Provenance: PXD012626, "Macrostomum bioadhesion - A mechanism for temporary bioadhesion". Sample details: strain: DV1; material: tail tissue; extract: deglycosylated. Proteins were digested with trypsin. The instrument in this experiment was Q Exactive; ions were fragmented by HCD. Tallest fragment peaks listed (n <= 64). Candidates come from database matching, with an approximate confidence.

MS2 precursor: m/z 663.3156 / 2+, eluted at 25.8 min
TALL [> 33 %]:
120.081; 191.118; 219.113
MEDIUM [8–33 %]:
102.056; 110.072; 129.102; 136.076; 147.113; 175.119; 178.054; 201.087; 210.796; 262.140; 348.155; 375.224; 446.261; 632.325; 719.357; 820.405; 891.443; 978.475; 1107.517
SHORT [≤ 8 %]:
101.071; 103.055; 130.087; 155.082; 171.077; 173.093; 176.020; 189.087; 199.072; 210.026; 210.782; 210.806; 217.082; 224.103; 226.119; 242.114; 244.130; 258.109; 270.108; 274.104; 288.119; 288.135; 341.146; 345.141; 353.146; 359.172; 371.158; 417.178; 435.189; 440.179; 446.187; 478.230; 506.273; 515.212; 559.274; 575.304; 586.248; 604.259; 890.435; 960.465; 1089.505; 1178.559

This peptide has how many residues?
Its length is 13 residues.

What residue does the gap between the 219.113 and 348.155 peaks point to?
Observed difference: 129.042. Matching residue: glutamate (E). Residue mass: 129.043.

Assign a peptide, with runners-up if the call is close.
{"FAESATSGEAIDK": "99%"}

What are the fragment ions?
102.06 -> Imm-E, 120.08 -> Imm-F, 129.10 -> y1-H2O, 130.09 -> y1-NH3, 147.11 -> y1, 155.08 -> AT-H2O internal, 171.08 -> TS-H2O internal, 173.09 -> AT internal, 189.09 -> TS internal, 191.12 -> a2, 199.07 -> ES-H2O internal, 201.09 -> AE internal, 217.08 -> ES internal, 219.11 -> b2, 244.13 -> y2-H2O, 258.11 -> GEA internal, 262.14 -> y2, 270.11 -> AES-H2O internal, 274.10 -> SGE internal, 288.12 -> AES internal, 345.14 -> SGEA internal, 348.16 -> b3, 375.22 -> y3, 417.18 -> b4-H2O, 435.19 -> b4, 446.26 -> y4, 575.30 -> y5, 632.33 -> y6, 719.36 -> y7, 820.41 -> y8, 891.44 -> y9, 960.47 -> y10-H2O, 978.48 -> y10, 1089.51 -> y11-H2O, 1107.52 -> y11, 1178.56 -> y12

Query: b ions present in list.
b2, b3 and b4.

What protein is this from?
Lethal giant larvae homologue 2 domain-containing protein (BOX15_Mlig026266g1, A0A267EUQ4), residues 180 to 192 (shared; other genes: 5).